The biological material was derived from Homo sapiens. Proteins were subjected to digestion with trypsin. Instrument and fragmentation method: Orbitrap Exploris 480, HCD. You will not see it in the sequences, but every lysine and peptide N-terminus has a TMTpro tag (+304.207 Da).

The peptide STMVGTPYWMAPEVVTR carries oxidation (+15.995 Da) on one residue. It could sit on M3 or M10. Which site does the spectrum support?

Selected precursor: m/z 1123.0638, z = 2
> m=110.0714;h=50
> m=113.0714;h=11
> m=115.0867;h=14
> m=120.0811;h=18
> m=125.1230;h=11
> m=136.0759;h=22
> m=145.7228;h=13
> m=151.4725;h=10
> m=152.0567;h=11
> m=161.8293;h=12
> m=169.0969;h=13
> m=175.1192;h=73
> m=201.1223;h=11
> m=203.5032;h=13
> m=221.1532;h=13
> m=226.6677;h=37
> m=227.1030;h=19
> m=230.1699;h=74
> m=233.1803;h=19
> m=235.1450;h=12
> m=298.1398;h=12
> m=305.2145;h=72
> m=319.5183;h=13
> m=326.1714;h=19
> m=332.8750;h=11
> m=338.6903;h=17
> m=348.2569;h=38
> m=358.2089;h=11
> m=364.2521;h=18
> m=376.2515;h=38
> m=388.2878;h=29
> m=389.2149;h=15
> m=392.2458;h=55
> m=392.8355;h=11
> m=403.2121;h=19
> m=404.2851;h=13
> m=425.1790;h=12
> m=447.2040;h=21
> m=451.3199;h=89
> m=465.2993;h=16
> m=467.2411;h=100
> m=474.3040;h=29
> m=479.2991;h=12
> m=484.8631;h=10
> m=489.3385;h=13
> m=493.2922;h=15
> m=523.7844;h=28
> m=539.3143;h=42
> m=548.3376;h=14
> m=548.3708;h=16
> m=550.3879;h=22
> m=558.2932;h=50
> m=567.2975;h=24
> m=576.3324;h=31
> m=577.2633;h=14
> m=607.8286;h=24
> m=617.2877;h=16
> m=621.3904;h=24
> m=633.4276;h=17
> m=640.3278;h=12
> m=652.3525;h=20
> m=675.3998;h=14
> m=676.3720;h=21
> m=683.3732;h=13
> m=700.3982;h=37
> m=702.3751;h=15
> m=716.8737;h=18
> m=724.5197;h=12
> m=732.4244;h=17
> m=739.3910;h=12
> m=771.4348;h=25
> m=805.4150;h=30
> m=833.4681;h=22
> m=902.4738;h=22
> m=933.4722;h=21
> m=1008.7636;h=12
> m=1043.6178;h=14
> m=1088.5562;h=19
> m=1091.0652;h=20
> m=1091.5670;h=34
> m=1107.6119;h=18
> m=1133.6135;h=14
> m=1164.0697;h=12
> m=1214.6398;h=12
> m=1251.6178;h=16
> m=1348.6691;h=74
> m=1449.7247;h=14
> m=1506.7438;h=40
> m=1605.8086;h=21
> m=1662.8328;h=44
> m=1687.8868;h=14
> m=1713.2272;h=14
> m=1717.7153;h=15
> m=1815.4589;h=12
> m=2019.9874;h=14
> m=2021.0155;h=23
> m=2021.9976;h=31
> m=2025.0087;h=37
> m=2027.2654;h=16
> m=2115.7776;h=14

Take y8 at 902.4738, y11 at 1348.6691 and y13 at 1506.7438: this evidence fits M3 and not M10. Result: site M3, STM(ox)VGTPYWMAPEVVTR.

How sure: 99%
Fragment matches: 136.0759 = immonium Y | 175.1192 = y1 | 298.1398 = internal-APE | 305.2145 = tag ion | 326.1714 = internal-PEV | 358.2089 = y3-NH3 | 364.2521 = a1 | 392.2458 = b1 | 447.2040 = internal-PYW | 465.2993 = a2 | 474.3040 = y4 | 493.2922 = b2 | 576.3324 = b3-CH4SO | 640.3278 = b3 | 675.3998 = b4-CH4SO | 683.3732 = y6-NH3 | 700.3982 = y6 | 732.4244 = b5-CH4SO | 739.3910 = b4 | 771.4348 = y7 | 833.4681 = b6-CH4SO | 902.4738 = y8 | 1088.5562 = y9 | 1091.0652 = prec-CH4SO 2+ | 1091.5670 = prec-CH4SO 2+ isotope | 1251.6178 = y10 | 1348.6691 = y11 | 1449.7247 = y12 | 1506.7438 = y13 | 1605.8086 = y14